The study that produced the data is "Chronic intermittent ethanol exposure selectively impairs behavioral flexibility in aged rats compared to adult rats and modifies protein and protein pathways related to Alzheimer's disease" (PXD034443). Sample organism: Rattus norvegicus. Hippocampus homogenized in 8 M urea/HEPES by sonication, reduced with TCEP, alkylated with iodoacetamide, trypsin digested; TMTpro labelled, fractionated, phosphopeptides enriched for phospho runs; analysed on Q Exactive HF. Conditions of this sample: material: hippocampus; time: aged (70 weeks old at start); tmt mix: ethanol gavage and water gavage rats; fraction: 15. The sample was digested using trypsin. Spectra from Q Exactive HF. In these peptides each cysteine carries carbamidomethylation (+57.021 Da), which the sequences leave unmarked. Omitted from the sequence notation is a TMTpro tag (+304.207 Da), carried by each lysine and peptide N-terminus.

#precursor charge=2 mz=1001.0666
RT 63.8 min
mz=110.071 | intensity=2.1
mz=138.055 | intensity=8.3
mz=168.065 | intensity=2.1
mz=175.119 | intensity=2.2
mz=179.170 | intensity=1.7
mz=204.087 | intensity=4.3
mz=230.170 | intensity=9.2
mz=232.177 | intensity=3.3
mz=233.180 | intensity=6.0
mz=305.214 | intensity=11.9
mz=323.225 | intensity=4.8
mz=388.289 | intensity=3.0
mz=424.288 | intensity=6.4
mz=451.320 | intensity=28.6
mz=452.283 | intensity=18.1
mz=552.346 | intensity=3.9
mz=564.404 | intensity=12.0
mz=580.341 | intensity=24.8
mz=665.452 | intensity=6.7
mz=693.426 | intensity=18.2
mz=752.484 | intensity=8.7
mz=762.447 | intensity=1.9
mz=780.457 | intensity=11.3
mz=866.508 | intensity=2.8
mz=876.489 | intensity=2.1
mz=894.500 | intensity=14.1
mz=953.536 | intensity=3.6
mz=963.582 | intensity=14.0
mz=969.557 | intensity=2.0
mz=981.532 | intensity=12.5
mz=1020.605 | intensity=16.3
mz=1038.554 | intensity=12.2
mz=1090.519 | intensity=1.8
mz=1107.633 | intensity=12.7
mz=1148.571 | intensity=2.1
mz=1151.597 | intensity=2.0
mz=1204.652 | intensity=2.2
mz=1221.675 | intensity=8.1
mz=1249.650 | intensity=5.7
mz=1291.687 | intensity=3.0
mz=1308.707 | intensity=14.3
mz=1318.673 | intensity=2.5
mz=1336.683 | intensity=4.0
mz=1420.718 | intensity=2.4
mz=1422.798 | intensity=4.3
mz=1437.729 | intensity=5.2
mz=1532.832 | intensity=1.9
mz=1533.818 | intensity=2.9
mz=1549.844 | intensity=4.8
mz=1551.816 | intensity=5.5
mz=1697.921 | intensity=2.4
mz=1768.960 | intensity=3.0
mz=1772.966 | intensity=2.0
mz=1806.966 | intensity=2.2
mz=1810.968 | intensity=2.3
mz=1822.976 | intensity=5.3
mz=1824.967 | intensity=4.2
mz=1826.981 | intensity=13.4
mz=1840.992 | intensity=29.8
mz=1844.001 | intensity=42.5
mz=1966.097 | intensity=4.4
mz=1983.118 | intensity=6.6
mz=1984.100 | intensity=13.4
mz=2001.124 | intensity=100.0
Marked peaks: 451.320: y1; 564.404: y2; 665.452: y3; 752.484: y4; 963.582: y6; 1020.605: y7; 1107.633: y8; 1221.675: y9; 1308.707: y10; 1549.844: y12; 452.283: b1; 580.341: b2; 693.426: b3; 780.457: b4; 894.500: b5; 981.532: b6; 1038.554: b7; 1249.650: b9; 1336.683: b10; 1437.729: b11; 1204.652: y9-NH3; 1291.687: y10-NH3; 762.447: b4-H2O; 876.489: b5-H2O; 1318.673: b10-H2O; 424.288: a1; 552.346: a2; 866.508: a5; 953.536: a6; 2001.124: precursor; 305.214: whole tag
Leading candidate: FQLSNSGPNSTLK (very high, 99%)
PTMs: only the fixed ones; Molecular formula: C76[13C]14H147N19[15N]4O27; Precursor mass error: -0.1 ppm; Intensity explained: 66%; Cleavages seen: 11 of 12; Order taken from the database: P8-N9